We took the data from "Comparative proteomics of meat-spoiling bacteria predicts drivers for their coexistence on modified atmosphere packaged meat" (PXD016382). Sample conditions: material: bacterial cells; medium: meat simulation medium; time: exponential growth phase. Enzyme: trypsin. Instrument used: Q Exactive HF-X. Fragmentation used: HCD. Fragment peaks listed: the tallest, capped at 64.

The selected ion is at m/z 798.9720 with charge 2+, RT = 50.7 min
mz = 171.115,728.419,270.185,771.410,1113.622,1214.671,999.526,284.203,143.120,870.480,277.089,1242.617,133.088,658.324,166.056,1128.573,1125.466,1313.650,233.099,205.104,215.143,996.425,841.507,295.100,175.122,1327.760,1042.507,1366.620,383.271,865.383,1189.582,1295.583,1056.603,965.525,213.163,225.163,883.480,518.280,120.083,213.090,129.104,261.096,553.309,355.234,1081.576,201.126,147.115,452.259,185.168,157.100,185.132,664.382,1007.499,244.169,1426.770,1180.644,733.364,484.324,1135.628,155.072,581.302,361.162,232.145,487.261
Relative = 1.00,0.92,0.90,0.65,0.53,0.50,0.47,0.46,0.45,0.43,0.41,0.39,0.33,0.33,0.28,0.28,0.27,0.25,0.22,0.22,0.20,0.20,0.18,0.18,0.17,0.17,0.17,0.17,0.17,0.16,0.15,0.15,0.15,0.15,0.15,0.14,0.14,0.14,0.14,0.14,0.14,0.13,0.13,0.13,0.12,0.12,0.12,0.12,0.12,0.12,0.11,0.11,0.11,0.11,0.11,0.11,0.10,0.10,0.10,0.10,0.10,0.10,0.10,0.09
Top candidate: AVVLTGSQIPLSFHK
Estimated confidence: very high
PTMs: none | Monoisotopic mass: 1595.9035 Da | Mass error: +16.2 ppm | Matched intensity: 38% | Taxon: Brochothrix thermosphacta
Annotation: {"b2": 171.12, "y6": 728.42, "b3": 270.19, "y10": 1113.62, "y11": 1214.67, "a2": 143.12, "y7": 841.51, "y12": 1327.76, "b4": 383.27, "y9": 1056.60, "y4": 518.28, "imm(F)": 120.08, "y1-H2O": 129.10, "y1": 147.12, "y12^2+": 664.38, "b5": 484.32}
Looks chimeric with: TMAGLEMTEEMAER [z=2] - y1 175.12, b2 233.10, b4 361.16, y7 865.38, y8 996.43, y9 1125.47, y11 1295.58, y12 1366.62